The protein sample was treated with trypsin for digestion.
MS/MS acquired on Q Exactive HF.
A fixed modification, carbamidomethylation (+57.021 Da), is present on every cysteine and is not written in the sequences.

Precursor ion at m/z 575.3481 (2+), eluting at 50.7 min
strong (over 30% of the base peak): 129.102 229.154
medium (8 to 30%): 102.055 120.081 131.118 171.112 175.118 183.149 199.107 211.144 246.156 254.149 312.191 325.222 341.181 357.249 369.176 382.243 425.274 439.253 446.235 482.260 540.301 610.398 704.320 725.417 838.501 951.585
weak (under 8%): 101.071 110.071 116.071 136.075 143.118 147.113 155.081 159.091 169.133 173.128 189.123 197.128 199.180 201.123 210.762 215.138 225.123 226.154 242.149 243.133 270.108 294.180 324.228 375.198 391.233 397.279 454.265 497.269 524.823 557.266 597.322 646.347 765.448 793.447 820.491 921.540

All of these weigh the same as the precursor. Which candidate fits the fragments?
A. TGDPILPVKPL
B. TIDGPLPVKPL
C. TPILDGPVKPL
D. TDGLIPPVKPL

It's C: TPILDGPVKPL. The b and y ion matches total 6 for A, 7 for B, 13 for C and 6 for D.

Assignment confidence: 99%
Annotation:
- internal-GP, 155.081
- internal-PV-CO, 169.133
- a2, 171.112
- internal-PV, 197.128
- b2, 199.107
- y2-H2O, 211.144
- internal-KP, 226.154
- y2, 229.154
- internal-GPV, 254.149
- internal-DGP, 270.108
- b3-H2O, 294.180
- b3, 312.191
- internal-PIL, 324.228
- internal-PVK, 325.222
- y3, 357.249
- internal-DGPV, 369.176
- internal-GPVK, 382.243
- a4, 397.279
- b4, 425.274
- internal-PILD, 439.253
- y10 2+, 524.823
- b5, 540.301
- b6, 597.322
- y7, 725.417
- a8, 765.448
- b8, 793.447
- y8-H2O, 820.491
- y8, 838.501
- b9, 921.540
- y9, 951.585